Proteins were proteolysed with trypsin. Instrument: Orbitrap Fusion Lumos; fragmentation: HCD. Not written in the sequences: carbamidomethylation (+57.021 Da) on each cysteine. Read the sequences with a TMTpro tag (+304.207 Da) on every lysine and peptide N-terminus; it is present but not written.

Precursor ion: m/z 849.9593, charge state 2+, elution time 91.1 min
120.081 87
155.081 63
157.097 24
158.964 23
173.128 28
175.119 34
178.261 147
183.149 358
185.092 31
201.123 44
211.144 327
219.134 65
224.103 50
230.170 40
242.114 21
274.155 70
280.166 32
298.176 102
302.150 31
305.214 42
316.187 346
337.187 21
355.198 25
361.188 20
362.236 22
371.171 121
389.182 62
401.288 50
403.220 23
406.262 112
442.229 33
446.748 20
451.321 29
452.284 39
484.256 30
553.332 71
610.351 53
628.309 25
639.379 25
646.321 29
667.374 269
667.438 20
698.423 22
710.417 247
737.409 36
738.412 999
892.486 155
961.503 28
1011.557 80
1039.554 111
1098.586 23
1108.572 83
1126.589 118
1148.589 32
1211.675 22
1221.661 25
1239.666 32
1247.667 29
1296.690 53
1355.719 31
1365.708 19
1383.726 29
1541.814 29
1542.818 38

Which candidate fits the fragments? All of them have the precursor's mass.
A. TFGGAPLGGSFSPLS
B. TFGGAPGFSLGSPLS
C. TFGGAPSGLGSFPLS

B, sequence TFGGAPGFSLGSPLS.

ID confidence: very high, 99%
Assigned peaks:
| m/z | ion |
|---|---|
| 219.134 | y2 +LS |
| 316.187 | y3 +P |
| 403.220 | y4 +S |
| 961.503 | y10 |
| 406.262 | b1 +T |
| 553.332 | b2 +F |
| 610.351 | b3 +G |
| 667.374 | b4 +G |
| 738.412 | b5 +A |
| 892.486 | b7 +PG |
| 1039.554 | b8 +F |
| 1126.589 | b9 +S |
| 1239.666 | b10 +L |
| 1296.690 | b11 +G |
| 1383.726 | b12 +S |
| 201.123 | y2-H2O |
| 298.176 | y3-H2O |
| 442.229 | y5-H2O |
| 1108.572 | b9-H2O |
| 1221.661 | b10-H2O |
| 1365.708 | b12-H2O |
| 639.379 | a4 |
| 710.417 | a5 |
| 1011.557 | a8 |
| 1098.586 | a9 |
| 1211.675 | a10 |
| 155.081 | int. PG |
| 157.097 | int. SP-CO |
| 183.149 | int. PL-CO |
| 185.092 | int. SP |
| 211.144 | int. PL |
| 224.103 | int. GSP-H2O |
| 242.114 | int. GSP |
| 302.150 | int. PGF |
| 355.198 | int. LGSP |
| 389.182 | int. PGFS |
| 120.081 | immonium F |
| 305.214 | tag ion |